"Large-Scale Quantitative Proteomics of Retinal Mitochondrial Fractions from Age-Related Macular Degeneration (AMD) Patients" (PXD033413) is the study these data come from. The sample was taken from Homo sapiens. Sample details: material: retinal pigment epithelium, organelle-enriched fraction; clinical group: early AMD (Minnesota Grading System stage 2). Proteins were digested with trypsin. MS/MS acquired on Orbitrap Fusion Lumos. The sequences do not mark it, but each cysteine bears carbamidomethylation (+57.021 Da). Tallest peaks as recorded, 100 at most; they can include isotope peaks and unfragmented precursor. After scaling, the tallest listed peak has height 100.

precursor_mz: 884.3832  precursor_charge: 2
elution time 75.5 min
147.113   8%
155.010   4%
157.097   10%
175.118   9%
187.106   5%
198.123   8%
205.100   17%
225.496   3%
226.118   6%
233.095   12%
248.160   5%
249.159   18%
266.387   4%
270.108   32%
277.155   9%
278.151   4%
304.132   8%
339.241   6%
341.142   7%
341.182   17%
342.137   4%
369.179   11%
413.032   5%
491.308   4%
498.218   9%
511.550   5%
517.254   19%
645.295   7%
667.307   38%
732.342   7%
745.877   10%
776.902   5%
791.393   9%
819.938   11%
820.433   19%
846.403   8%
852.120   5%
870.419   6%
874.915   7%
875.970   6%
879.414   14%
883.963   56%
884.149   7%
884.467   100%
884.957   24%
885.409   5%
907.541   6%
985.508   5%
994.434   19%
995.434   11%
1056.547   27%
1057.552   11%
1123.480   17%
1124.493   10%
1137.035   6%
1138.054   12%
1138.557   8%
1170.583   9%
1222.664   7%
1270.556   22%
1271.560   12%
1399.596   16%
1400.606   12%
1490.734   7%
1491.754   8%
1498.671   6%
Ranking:
1. PGDVEFEDFSQPMNR	99%
Elemental formula: C76H110N20O27S | Calculated monoisotopic mass: 1766.7570 Da | Precursor error: -2.9 ppm | Matched intensity: 30% | Organism: Homo sapiens | Measured neutral mass: 1766.752 Da | Residues whose order the peaks leave open: P1-D3, S10-Q11, P12-N14
Marked peaks: 175.118 y1; 517.254 y4; 732.342 y6; 879.414 y7; 994.434 y8; 1123.480 y9; 1270.556 y10; 1399.596 y11; 1498.671 y12; 270.108 b3; 369.179 b4; 498.218 b5; 645.295 b6; 341.182 a4; 995.434 y8 13C; 1124.493 y9 13C; 1271.560 y10 13C; 1400.606 y11 13C